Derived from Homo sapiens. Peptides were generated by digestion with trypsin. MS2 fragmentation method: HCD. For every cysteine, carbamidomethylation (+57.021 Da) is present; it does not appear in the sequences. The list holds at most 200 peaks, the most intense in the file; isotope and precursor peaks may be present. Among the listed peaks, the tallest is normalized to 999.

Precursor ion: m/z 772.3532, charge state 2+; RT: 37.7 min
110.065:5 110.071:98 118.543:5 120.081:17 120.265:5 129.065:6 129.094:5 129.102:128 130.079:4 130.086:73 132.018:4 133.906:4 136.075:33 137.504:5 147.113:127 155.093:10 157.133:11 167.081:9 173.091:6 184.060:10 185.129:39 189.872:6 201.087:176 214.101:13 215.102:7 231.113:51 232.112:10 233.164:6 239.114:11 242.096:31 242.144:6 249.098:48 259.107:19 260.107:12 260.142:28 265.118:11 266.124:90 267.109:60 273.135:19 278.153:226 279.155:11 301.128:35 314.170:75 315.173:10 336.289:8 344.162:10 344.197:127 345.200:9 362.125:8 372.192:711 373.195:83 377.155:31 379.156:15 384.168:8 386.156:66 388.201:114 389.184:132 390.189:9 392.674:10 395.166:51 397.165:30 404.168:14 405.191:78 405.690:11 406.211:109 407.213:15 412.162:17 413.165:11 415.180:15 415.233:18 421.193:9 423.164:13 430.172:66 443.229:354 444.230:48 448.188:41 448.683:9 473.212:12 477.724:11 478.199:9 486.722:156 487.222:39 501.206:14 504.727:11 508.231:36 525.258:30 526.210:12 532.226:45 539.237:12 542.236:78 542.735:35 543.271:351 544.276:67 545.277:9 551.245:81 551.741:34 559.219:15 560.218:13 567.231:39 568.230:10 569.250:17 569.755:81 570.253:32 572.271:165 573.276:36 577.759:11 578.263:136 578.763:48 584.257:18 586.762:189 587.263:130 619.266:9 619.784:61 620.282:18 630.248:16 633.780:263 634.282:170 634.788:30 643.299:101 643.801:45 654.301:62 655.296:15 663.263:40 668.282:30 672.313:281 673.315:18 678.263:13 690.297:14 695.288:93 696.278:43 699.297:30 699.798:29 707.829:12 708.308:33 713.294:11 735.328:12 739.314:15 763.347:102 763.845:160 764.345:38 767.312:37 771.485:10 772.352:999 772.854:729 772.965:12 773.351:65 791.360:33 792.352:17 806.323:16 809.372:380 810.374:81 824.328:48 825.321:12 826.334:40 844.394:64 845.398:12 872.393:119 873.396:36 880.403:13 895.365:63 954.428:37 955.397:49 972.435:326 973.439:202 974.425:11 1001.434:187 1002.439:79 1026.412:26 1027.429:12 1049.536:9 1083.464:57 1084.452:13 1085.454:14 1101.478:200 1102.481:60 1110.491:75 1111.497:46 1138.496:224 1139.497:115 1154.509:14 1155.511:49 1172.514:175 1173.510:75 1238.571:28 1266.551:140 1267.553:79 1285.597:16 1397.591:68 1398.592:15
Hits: {"(pyro)-QFLAEYHEHQMK": "99%"}
Molecular formula: C70H98N18O20S; Theoretical neutral mass: 1542.6925 Da; Intensity explained: 87%; Protein: Serine protease HTRA4 (HTRA4, P83105); Position in protein: 360-371; Taxon: Homo sapiens; Stretches of unproven order: Q1-F2
Peak labels:
parent^2 772.352
parent^2 M+1 772.854
b(3) 372.192
y(6) 809.372
b(4) 443.229
y(4) 543.271
y(7) 972.435
y(5) 672.313
b(10)^2 633.780
y(2) 278.153
b(9) 1138.496
a(8) 973.439
y(8) 1101.478
y(9)^2 586.762
b(8) 1001.434
int(AE) 201.087
y(9) 1172.514
b(10)^2 M+1 634.282
b(5) 572.271
parent-NH3^2 763.845
y(7)^2 486.722
b(10) 1266.551
y(3)-NH3 389.184
y(9)^2 M+1 587.263
y(1)-H2O 129.102
y(1) 147.113
a(3) 344.197
b(7) 872.393
b(9) M+1 1139.497
y(3)-H2O 388.201
y(3) 406.211
parent-H2O^2 763.347
y(10)^2 643.299
imm(H) 110.071
int(HQ) 266.124
b(3) M+1 373.195
y(6) M+1 810.374
y(8)^2 551.245
b(9)^2 569.755
b(10) M+1 1267.553
b(8) M+1 1002.439
y(6)^2 405.191
y(8)-H2O^2 542.236
y(9) M+1 1173.510
int(LAE) 314.170
y(1)-NH3 130.086
b(11) 1397.591
a(5) 544.276
int(HEH-H2O) 386.156
int(EYH) 430.172
parent^2 M+2 773.351
a(7) 844.394
y(5)-H2O 654.301
y(8) M+1 1102.481
int(HE) 267.109
y(8)-H2O 1083.464
a(2) 231.113
int(EHQ) 395.166
b(4) M+1 444.230
int(HE-H2O) 249.098
int(HEHQ) 532.226
y(10)^2 M+1 643.801
int(YHEH) 567.231
int(LA) 185.129
y(7)^2 M+1 487.222
parent-NH3^2 M+1 764.345
y(7)-H2O 954.428
b(5) M+1 573.276
b(7) M+1 873.396
int(YH) 301.128
y(8)-H2O^2 M+1 542.735
y(6)-H2O 791.360
imm(Y) 136.075
b(9)^2 M+1 570.253
int(EHQ-H2O) 377.155
y(4)-H2O 525.258
b(10)^2 M+2 634.788
b(11)^2 699.297
int(HQM) 397.165
b(11)^2 M+1 699.798
y(2)-H2O 260.142
b(2) 259.107
int(YH-CO) 273.135
a(4) 415.233
y(5) M+1 673.315
imm(F) 120.081
y(6)-NH3 792.352
int(EYH-H2O) 412.162
y(10) 1285.597
b(11) M+1 1398.592
int(EYHE) 559.219
y(3) M+1 407.213
int(AEYH) 501.206
y(8)-NH3 M+1 1085.454
b(11)-H2O^2 690.297
int(HEH) 404.168
y(9)-H2O 1154.509
y(8)-NH3 1084.452
y(11)-H2O^2 707.829
a(7) M+1 845.398
b(6) 735.328
int(QM) 260.107
int(EHQM) 526.210
y(6)^2 M+1 405.690
int(HE-CO) 239.114
y(9)-H2O^2 577.759
int(LA-CO) 157.133
y(2) M+1 279.155
int(LAE) M+1 315.173
int(YHEH) M+1 568.230
int(QM-CO) 232.112
a(3) M+1 345.200
a(5) M+1 545.277
y(3)-NH3 M+1 390.189
int(AE-CO) 173.091